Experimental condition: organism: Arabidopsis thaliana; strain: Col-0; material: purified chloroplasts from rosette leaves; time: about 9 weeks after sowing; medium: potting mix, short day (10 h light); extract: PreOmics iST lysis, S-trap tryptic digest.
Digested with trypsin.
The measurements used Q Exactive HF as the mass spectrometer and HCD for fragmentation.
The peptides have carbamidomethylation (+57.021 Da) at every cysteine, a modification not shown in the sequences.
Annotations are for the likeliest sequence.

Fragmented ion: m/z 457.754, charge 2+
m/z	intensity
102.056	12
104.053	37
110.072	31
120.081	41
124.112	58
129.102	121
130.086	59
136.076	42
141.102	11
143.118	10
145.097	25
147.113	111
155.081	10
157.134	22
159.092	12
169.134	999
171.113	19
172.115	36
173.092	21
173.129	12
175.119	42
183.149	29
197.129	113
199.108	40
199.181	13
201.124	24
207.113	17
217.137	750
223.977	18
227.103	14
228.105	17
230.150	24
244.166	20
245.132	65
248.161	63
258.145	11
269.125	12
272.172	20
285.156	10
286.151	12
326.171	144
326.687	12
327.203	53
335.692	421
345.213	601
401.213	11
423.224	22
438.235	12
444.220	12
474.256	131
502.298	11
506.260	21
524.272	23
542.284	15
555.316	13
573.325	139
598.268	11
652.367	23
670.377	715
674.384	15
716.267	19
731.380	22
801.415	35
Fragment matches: 147.113 y1 +K | 248.161 y2 +T | 345.213 y3 +P | 474.256 y4 +E | 573.325 y5 +V | 670.377 y6 +P | 335.692 y6^2+ | 801.415 y7 +M | 401.213 y7^2+ | 245.132 b2 +IM | 129.102 y1-H2O | 130.086 y1-NH3 | 230.150 y2-H2O | 327.203 y3-H2O | 555.316 y5-H2O | 652.367 y6-H2O | 326.687 y6-H2O^2+ | 217.137 a2 | 169.134 int(PV-CO) | 171.113 int(PT-CO) | 197.129 int(PV) | 199.108 int(PT) | 227.103 int(EP) | 326.171 int(PVE) | 423.224 int(PVEP) | 524.272 int(PVEPT) | 102.056 immonium E | 104.053 immonium M
Top hit: IMPVEPTK
Reliability: 0.99
Mods: none | Calculated mass: 913.4943 Da | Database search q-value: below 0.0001 | Observed mass: 913.493 Da | Residues the ladder does not order: none